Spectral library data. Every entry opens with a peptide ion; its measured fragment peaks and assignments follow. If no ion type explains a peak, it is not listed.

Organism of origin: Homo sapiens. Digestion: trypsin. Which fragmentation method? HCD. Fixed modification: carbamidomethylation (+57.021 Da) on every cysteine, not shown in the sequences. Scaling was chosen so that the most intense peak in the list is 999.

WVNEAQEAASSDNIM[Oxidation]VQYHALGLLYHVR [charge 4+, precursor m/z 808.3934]
102.055 (321) = imm(E)
110.071 (458) = imm(H)
136.076 (661) = imm(Y)
143.118 (999) = int LG-28
159.091 (469) = imm(W)
171.113 (360) = int LG
175.119 (390) = y1
244.093 (353) = int NE
258.161 (612) = a2
286.156 (218) = b2
315.130 (245) = int NEA
329.146 (223) = int EAQ
411.247 (256) = y3
429.192 (229) = int QYH
574.309 (288) = y4
600.273 (228) = b5
687.395 (261) = y5
728.333 (245) = b6
857.370 (281) = b7
928.428 (208) = b8
970.585 (446) = y8
1041.626 (545) = y9
1178.684 (454) = y10
1341.742 (296) = y11
1469.796 (227) = y12
Certainty: fairly confident

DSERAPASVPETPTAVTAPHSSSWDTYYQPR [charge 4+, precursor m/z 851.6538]
252.134 (70) = int PTA-18
270.145 (80) = int PTA
272.172 (102) = y2
328.151 (360) = int PET
369.215 (96) = int PTAV
541.302 (60) = int PTAVTA
563.296 (78) = y4
726.362 (71) = y5
727.340 (105) = b7
796.362 (276) = b8-18
812.366 (84) = y13^2
814.369 (332) = b8
827.407 (177) = y6
885.443 (494) = a9
913.438 (999) = b9
942.433 (70) = y7
1082.514 (132) = y19^2
1083.013 (197) = y19^2 M+1
1128.524 (66) = y8
1129.534 (84) = b23-18^2
1139.537 (105) = b11
1197.553 (63) = y21^2
1240.578 (115) = b12
1302.569 (79) = y10
1389.598 (104) = y11
1623.722 (297) = y13
Certainty: confident